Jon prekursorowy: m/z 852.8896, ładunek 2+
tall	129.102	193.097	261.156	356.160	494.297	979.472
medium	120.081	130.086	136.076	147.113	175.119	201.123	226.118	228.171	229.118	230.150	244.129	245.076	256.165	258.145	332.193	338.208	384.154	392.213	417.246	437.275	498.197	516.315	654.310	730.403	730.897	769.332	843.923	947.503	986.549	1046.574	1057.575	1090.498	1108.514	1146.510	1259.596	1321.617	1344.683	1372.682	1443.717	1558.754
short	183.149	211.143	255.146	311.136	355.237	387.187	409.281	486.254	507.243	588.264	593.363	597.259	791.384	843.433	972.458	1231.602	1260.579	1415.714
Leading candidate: [+57.0215]-YYNVEPLDFDGTSK
Conf.: more likely than not
Alternatives: none close
Precursor neutral mass: 1703.765 Da
Assignments: 193.097 a1; 129.102 y1-H2O; 356.160 a2; 979.472 y9; 498.197 b3; 147.113 y1; 136.076 imm Y; 120.081 imm F; 654.310 y6; 392.213 y4; 384.154 b2; 1090.498 y10-H2O; 130.086 y1-NH3; 1108.514 y10; 1321.617 y12; 769.332 y7; 588.264 int PLDFD; 597.259 b4; 507.243 y5

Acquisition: Source organism: Equus caballus. Experimental condition: material: embryo (conceptus). Digestion protease: trypsin. Mass spectrometer: Q Exactive HF. Fragmentation method: HCD.